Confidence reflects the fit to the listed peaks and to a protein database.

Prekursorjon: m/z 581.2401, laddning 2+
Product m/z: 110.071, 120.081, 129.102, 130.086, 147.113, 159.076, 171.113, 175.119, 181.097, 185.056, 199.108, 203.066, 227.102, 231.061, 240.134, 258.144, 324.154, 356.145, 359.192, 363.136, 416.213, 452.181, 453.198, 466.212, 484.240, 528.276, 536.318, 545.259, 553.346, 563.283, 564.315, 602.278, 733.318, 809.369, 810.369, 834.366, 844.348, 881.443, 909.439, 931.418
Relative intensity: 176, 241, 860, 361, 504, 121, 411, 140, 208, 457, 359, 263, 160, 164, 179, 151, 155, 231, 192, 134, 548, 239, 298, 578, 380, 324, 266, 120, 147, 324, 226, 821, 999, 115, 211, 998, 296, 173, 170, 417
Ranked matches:
1. DDPTMGEGPDK (0.99)
Theoretical neutral mass: 1160.4656 Da
Precursor mass error: +0.1 ppm
Matched intensity: 59%
Cleavages seen: 8 of 10
Species: Bos taurus
Precursor neutral mass: 1160.466 Da
Cleavage: one end was not made by the enzyme
Residues the ladder does not order: P9-D10
Peaks accounted for:
ion	m/z
y7	733.318
y8	834.366
y1-18	129.102
y6	602.278
y9^2+	466.212
y4	416.213
y1	147.113
y9	931.418
internal PT-28	171.113
y1-17	130.086
internal PT	199.108
a2	203.066
internal PT-18	181.097
y3	359.192
b2	231.061
y5	545.259

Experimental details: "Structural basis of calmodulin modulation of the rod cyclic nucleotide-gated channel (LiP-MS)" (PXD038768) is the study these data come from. Sampled organism(s): Bos taurus. Sample conditions: material: rod outer segment membranes. Digest: trypsin. Instrument used: Orbitrap Exploris 480. Fragmentation used: HCD.